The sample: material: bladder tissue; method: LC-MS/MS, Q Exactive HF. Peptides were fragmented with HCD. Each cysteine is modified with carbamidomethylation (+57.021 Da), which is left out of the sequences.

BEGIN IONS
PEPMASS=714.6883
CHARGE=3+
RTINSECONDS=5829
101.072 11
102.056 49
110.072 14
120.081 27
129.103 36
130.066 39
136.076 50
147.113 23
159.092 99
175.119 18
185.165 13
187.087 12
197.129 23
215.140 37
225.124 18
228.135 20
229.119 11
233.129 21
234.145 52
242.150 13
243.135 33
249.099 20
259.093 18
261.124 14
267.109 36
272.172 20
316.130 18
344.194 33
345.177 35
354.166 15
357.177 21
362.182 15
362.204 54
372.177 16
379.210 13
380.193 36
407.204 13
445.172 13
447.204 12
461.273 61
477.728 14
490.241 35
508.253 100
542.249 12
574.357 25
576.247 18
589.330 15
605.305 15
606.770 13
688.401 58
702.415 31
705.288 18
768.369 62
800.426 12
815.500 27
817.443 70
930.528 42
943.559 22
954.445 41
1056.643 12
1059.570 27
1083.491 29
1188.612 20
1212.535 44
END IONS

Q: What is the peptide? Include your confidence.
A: EHLQPYWEELENLVQSK
Confidence: confident

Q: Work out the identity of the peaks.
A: b4 508.25, immonium W 159.09, y7 817.44, b6 768.37, y4 461.27, y6 688.40, y3 362.20, y2 234.15, immonium Y 136.08, a1 102.06, b9 1212.54, y8 930.53, b7 954.45, internal EL-CO 215.14, b2 267.11, y1-H2O 129.10, b3 380.19, y3-NH3 345.18, b4-H2O 490.24, y3-H2O 344.19, internal EL 243.14, b8 1083.49, y9 1059.57, y5 574.36, y1 147.11, internal PY-CO 233.13, internal LEN 357.18, internal NL 228.14, b2-H2O 249.10, y10 1188.61, internal PYWE 576.25, internal EE 259.09, internal WE 316.13, internal PYWEE 705.29, internal EL-H2O 225.12, internal EEL 372.18, internal EEL-H2O 354.17, b3-H2O 362.18, b5 605.31, immonium H 110.07, internal PY 261.12, b7^2 477.73, internal LQ 242.15, b9^2 606.77, internal HLQ 379.21, internal WEE 445.17, b8^2 542.25, internal PYW 447.20, immonium Q 101.07

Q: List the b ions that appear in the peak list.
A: b2, b3, b4, b5, b6, b7, b8 and b9.

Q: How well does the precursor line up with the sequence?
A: Using the theoretical m/z of 714.6883, one obtains an error of +0.1 ppm.